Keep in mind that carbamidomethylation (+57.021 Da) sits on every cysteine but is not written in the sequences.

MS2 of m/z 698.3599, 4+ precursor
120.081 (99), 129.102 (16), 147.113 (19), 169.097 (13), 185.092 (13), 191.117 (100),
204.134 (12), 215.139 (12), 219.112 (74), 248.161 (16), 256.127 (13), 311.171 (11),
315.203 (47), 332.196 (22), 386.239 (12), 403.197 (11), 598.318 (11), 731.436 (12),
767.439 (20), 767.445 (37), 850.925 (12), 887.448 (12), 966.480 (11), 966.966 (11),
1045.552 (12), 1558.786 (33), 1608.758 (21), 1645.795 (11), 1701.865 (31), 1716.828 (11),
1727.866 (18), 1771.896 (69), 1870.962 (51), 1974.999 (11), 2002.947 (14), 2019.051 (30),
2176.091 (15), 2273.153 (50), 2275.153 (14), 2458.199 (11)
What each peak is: no assignments
Proposed sequence: none found
Neutral mass: 2789.410 Da

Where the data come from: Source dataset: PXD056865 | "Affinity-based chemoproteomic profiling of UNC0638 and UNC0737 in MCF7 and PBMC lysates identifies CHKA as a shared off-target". Organism: Homo sapiens. Recorded for this sample: strain: peripheral blood mononuclear cells; material: whole cell lysate; extract: affinity pull-down on immobilised UNC0965 (biotinylated UNC0638). Proteolytic enzyme: trypsin. The spectra were recorded on Q Exactive. Fragment m/z values are singly charged equivalents where a charge could be assigned, and as recorded otherwise.